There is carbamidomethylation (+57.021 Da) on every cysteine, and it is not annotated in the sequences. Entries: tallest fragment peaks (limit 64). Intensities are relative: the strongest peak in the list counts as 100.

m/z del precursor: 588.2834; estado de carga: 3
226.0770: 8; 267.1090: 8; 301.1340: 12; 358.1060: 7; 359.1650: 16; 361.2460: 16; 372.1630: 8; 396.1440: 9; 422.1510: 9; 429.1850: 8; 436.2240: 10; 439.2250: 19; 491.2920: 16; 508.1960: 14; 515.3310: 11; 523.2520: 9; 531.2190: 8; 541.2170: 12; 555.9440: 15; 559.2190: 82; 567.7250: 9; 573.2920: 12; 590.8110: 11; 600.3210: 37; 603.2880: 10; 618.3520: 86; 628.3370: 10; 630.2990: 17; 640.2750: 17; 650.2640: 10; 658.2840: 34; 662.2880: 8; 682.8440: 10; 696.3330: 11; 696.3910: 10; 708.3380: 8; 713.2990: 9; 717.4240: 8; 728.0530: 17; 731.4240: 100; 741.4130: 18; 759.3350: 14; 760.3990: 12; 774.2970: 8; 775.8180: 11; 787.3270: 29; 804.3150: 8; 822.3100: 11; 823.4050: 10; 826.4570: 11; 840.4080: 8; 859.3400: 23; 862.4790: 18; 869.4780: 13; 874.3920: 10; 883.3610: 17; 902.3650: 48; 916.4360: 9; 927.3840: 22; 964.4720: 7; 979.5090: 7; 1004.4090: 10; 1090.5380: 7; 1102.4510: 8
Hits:
- HYEEVENMLQETLK (almost certain, 99%)
Mods: none
Formula: C76H119N19O27S
Calculated mass: 1761.8244 Da
Error: +2.3 ppm
Backbone bonds with an ion: 8 of 13
Neutral mass: 1761.828 Da
Residues the ladder does not order: H1-Y2, Q10-E11, T12-K14
Matched peaks:
b2: 301.1340
y3: 361.2460
b8-NH3²⁺: 508.1960
a4: 531.2190
b4-H2O: 541.2170
b4: 559.2190
y5: 618.3520
b5-H2O: 640.2750
b5: 658.2840
y6: 731.4240
a6: 759.3350
b6: 787.3270
y7: 862.4790
b7-H2O: 883.3610

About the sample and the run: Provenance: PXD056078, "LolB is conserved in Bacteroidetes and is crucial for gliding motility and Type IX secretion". Sample source (organism): Flavobacterium johnsoniae. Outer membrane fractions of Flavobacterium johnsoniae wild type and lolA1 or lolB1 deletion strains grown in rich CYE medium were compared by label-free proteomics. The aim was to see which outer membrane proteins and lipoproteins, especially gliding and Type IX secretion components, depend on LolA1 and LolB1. Peptides were generated by digestion with trypsin. The instrument in this experiment was timsTOF Pro.